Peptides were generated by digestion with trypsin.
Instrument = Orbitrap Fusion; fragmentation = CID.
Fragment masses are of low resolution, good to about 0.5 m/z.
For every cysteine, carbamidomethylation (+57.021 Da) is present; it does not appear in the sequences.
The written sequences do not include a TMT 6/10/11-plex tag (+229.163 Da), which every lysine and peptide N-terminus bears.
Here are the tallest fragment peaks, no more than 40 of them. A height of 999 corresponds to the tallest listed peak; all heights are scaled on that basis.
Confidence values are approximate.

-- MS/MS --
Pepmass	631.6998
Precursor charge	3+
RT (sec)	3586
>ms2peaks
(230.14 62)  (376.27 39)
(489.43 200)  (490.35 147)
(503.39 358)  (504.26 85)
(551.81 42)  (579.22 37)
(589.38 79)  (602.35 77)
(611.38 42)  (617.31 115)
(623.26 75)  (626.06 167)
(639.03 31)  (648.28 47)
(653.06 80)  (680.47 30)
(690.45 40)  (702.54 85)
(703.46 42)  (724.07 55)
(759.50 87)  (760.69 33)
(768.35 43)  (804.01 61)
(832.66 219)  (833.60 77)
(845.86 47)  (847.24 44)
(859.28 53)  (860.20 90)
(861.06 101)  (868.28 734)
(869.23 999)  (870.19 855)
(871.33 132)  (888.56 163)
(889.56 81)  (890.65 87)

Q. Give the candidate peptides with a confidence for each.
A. GCSNKPTTVNK
Match probability: 99%
Runners-up: none found

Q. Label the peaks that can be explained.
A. 503.39 = b5^2, 626.06 = precursor-H2O^3, 888.56 = y6, 759.50 = b10^2, 702.54 = b9^2, 889.56 = y6 isotope, 653.06 = b8^2, 589.38 = y3, 602.35 = b7^2, 804.01 = y10^2, 724.07 = y9^2, 648.28 = b4, 551.81 = b6^2, 690.45 = y4, 376.27 = y1, 680.47 = y8^2

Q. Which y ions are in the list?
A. y1, y3, y4, y6, y8, y9 and y10.

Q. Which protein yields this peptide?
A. Protein NEDD1 (NEDD1, Q8NHV4), residues 313 to 323.

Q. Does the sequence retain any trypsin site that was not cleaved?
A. There are none.